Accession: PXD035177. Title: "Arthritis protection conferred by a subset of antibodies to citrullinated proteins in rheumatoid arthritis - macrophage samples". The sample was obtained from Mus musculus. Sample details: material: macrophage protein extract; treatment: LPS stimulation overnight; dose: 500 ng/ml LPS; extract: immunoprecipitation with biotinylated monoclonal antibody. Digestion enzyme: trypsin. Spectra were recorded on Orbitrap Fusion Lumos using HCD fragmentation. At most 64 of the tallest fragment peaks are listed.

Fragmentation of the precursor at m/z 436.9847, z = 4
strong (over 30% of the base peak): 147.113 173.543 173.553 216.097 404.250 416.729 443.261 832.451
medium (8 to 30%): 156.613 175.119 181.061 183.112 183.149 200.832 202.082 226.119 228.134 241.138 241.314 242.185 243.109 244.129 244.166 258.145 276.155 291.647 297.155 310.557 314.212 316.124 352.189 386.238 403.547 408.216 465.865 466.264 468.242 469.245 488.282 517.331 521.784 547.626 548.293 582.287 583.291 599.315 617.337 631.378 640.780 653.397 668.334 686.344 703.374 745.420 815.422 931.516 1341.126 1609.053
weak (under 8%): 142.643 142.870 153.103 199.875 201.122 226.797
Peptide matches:
1. SQDKLNQVSNNIKEK (99%)
Modified residues: none
Error: -1.0 ppm
Intensity explained: 40%
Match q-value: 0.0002
From protein: Very-long-chain 3-oxoacyl-CoA reductase (Hsd17b12, O70503)
Location: 83-97
Peak identities:
| m/z | ion |
|---|---|
| 832.451 | y_7 |
| 416.729 | y_7²⁺ |
| 216.097 | b_2 |
| 404.250 | y_3 |
| 147.113 | y_1 |
| 258.145 | y_2-H2O |
| 276.155 | y_2 |
| 745.420 | y_6 |
| 815.422 | y_7-NH3 |
| 631.378 | y_5 |
| 521.784 | y_9-NH3²⁺ |
| 466.264 | y_8²⁺ |
| 386.238 | y_3-H2O |
| 517.331 | y_4 |
| 686.344 | b_6 |
| 931.516 | y_8 |
| 316.124 | SNN internal |
| 668.334 | b_6-H2O |
| 408.216 | y_7-NH3²⁺ |